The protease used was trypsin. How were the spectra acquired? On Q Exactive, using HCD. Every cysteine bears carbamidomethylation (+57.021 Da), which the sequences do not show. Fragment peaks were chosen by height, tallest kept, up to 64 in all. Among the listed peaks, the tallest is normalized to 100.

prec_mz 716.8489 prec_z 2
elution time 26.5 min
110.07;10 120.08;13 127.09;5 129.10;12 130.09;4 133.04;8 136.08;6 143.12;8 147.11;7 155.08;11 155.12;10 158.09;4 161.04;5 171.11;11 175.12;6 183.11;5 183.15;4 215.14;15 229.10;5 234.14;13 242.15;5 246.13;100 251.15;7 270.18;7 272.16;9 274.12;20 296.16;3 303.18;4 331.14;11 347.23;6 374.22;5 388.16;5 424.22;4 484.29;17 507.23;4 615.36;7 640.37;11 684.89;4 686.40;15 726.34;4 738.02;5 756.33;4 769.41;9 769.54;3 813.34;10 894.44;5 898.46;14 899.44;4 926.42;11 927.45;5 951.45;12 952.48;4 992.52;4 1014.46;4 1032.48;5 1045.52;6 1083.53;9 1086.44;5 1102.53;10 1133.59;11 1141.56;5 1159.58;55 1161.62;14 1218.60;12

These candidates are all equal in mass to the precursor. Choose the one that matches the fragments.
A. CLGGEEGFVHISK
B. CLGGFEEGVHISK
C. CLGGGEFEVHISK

B, CLGGFEEGVHISK.

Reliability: 0.99
Interpreted peaks:
m/z 147.11: y1+
m/z 234.14: y2+
m/z 347.23: y3+
m/z 484.29: y4+
m/z 640.37: y6+
m/z 769.41: y7+
m/z 898.46: y8+
m/z 1045.52: y9+
m/z 1159.58: y11+
m/z 274.12: b2+
m/z 331.14: b3+
m/z 388.16: b4+
m/z 129.10: y1-H2O+
m/z 130.09: y1-NH3+
m/z 1141.56: y11-H2O+
m/z 133.04: a1+
m/z 246.13: a2+
m/z 143.12: int LG-CO
m/z 171.11: int LG
m/z 251.15: int HI
m/z 110.07: imm H
m/z 120.08: imm F